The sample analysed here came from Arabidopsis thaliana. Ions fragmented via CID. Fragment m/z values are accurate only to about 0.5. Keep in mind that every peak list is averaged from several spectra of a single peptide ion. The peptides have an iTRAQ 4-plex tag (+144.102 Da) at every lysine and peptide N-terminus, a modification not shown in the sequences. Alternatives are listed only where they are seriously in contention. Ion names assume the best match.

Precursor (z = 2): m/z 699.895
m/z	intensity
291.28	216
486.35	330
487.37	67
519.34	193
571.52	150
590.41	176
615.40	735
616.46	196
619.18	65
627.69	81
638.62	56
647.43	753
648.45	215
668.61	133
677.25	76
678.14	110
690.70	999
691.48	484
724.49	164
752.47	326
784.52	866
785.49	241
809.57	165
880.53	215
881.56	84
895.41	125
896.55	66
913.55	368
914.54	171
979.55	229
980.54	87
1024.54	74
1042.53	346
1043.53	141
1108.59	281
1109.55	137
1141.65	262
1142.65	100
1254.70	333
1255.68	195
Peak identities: y1 at 291.28, y3 at 519.34, y4 at 590.41, y5 at 647.43, y6 at 784.52, y7 at 913.55, y8 at 1042.53, y9 at 1141.65, y9^2 at 571.52, b3 at 486.35, b4 at 615.40, b5 at 752.47, b6 at 809.57, b7 at 880.53, b8 at 979.55, b9 at 1108.59, y8-H2O at 1024.54, a5 at 724.49, p-H2O^2 at 690.70, b3+i at 487.37, b4+i at 616.46, y5+i at 648.45, y6+i at 785.49, b7+i at 881.56, y7+i at 914.54, b8+i at 980.54, y8+i at 1043.53, b9+i at 1109.55, y9+i at 1142.65
Match: LVEEHGAVEK 99%
Residues whose order the peaks leave open: none